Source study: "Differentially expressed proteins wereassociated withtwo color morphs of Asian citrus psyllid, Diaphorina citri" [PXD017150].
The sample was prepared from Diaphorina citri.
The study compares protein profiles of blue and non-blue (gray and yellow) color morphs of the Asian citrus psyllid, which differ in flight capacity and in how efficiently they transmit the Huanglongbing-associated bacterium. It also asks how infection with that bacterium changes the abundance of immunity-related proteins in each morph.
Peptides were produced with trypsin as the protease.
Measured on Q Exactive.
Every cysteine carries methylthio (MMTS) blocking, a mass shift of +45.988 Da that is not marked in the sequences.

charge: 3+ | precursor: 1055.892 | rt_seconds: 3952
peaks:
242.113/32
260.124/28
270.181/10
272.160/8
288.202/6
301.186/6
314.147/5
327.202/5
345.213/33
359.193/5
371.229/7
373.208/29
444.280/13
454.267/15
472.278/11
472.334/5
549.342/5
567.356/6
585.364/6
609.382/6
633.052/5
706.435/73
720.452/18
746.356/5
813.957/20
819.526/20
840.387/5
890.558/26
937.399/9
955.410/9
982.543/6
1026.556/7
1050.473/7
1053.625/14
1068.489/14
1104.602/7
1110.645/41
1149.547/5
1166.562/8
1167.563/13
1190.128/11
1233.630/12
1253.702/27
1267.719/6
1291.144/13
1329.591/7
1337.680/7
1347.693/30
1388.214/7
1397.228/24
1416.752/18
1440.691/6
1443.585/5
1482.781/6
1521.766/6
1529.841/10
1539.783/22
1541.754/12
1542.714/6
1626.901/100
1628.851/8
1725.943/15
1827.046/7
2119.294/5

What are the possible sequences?
#1 TTGIVLDSGDGVSHTVPIYE[+14.0157]GYALPHAILR (fairly high, 90%)

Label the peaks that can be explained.
mz,ion
242.113,b3-H2O
260.124,b3
270.181,int(GIV)
272.160,int(TGI)
288.202,y2
345.213,y6-NH3^2
371.229,int(TGIV)
373.208,b4
444.280,a5
454.267,b5-H2O
472.278,b5
567.356,b6-H2O
585.364,b6
609.382,y5
706.435,y6
813.957,y14^2
819.526,y7
890.558,y8
982.543,y17^2
1053.625,y9
1110.645,y10
1190.128,y22^2
1233.630,y23^2
1253.702,y11
1291.144,y24^2
1347.693,b26^2
1388.214,y26-H2O^2
1397.228,y26^2
1416.752,y12
1440.691,b15
1521.766,b16-H2O
1529.841,y13
1539.783,b16
1626.901,y14
1725.943,y15
1827.046,y16

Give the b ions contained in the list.
b3, b4, b5, b6, b15, b16 and b26.